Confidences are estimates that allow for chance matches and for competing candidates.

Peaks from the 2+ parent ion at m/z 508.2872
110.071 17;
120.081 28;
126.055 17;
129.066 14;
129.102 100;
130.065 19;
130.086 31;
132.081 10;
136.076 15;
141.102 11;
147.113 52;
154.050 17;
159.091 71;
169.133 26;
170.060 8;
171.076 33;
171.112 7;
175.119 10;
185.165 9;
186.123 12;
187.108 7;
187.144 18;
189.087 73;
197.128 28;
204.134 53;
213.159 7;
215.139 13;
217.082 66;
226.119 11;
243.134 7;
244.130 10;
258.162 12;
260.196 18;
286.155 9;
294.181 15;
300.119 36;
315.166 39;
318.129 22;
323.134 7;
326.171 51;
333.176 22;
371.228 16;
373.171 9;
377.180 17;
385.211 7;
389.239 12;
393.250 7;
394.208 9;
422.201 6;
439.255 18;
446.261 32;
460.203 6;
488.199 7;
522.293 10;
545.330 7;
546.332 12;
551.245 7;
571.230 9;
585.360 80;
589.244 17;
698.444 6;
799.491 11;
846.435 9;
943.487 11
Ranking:
1. SETIPVELK [99%]
Modifications: none
Explained intensity: 44%
Cleavages seen: 6 of 8
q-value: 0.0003
Peak identities:
- y1, 147.113
- y2, 260.196
- y3, 389.239
- y5, 585.360
- y6, 698.444
- y7, 799.491
- b2, 217.082
- b3, 318.129
- y1-H2O, 129.102
- y1-NH3, 130.086
- y3-H2O, 371.228
- b3-H2O, 300.119
- a2, 189.087
- internal PVE, 326.171
- internal IPVE, 439.255

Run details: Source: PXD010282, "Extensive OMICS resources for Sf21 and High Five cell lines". Organisms in this study: Spodoptera frugiperda and Trichoplusia ni. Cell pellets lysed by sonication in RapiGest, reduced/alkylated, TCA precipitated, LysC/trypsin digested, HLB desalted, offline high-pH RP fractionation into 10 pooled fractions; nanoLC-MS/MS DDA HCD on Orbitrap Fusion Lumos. Sample conditions: strain: Sf21; material: cells; extract: tryptic peptides, high pH reversed-phase prefractionated; method: MaxQuant Andromeda peak list, HCD FTMS. The digesting enzyme was trypsin. Multiply charged fragments may be listed at their singly charged m/z, since the data were charge-deconvoluted.